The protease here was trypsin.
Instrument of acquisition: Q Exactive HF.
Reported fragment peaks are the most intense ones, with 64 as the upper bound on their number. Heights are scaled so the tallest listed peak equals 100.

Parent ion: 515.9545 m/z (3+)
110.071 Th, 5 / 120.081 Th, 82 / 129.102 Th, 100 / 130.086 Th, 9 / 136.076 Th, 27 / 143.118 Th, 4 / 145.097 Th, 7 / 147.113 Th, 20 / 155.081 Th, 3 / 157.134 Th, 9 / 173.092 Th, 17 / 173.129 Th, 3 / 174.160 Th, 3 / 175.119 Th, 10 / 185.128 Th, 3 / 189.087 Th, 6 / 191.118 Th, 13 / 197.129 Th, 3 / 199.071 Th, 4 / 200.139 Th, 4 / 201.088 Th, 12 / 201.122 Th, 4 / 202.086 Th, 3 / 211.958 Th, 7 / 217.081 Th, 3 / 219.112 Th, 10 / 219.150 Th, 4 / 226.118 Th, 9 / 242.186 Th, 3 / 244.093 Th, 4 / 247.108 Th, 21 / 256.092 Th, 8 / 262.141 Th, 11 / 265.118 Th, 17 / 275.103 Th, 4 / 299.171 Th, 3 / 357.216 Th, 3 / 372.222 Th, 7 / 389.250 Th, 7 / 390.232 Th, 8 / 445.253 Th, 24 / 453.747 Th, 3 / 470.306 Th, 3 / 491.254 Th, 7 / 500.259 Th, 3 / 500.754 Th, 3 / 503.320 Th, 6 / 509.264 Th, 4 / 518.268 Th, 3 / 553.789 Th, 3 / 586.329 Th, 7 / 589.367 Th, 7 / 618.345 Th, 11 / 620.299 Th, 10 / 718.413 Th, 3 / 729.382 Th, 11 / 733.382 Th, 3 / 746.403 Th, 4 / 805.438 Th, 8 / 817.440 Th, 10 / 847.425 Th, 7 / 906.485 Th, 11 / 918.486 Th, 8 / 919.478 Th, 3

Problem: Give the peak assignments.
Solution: 129.102 is y1-H2O, 147.113 is y1, 618.345 is y5, 729.382 is y6-NH3, 262.141 is y2, 817.440 is y7, 130.086 is y1-NH3, 918.486 is y8, 390.232 is y3, 372.222 is y3-H2O, 503.320 is y4, 746.403 is y6, 242.186 is b2, 357.216 is b3

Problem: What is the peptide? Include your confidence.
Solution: LKDTGLTAQDIKDK
Posterior probability: 0.99

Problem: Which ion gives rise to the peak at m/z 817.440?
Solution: It is y7 at m/z 817.440: the last 7 residues (AQDIKDK), charge 1+.

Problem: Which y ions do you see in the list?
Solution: y1, y2, y3, y4, y5, y6, y7 and y8.

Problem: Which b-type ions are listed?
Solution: b2 and b3.

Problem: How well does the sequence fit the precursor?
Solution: Calc. m/z 515.9543, error +0.4 ppm.